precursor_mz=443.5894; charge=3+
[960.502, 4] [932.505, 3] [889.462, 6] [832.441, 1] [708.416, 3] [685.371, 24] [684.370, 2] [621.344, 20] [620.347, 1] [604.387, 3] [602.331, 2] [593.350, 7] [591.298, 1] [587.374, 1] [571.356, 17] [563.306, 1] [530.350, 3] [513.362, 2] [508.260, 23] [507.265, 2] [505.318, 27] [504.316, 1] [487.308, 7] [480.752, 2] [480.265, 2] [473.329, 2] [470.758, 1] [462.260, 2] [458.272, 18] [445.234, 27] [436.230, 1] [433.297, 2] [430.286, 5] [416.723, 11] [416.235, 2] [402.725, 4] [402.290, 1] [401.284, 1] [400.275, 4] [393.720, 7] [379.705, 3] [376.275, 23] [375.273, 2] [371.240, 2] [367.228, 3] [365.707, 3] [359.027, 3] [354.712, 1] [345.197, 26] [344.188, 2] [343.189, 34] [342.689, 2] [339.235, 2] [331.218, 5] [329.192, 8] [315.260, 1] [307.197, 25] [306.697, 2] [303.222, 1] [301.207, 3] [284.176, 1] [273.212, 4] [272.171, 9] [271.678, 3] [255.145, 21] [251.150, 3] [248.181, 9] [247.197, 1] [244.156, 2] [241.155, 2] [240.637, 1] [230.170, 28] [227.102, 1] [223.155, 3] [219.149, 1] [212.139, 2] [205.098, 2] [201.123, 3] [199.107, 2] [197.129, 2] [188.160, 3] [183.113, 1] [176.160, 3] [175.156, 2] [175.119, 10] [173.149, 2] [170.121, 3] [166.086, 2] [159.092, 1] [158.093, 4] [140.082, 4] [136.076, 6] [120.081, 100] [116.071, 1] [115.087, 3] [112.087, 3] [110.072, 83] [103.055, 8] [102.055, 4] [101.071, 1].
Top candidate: [+229.1629]-N[+0.9840]YLHLSVPR (99%)
Modifications: a TMT 6/10/11-plex tag on the N-terminus and deamidation on N1; Precursor mass error: +0.9 ppm; Share of listed intensity explained: 38%; Backbone bonds with an ion: 8 of 8; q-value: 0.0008; Observed mass: 1327.746 Da
Ions assigned: Imm-H 110.07, Imm-R-NH3 112.09, Imm-Y 136.08, y1-NH3 158.09, y1 175.12, whole tag 230.17, y2-NH3 255.15, y2 272.17, b1 345.20, y6²⁺ 354.71, y3 371.24, b4²⁺ 379.71, y4 458.27, b6-H2O²⁺ 470.76, a2 480.27, b2 508.26, y5 571.36, a3 593.35, b3 621.34, y6 708.42

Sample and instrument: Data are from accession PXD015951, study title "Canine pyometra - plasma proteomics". Source species: Canis lupus familiaris. Proteins were digested with trypsin. The mass spectrometer was Q Exactive Plus.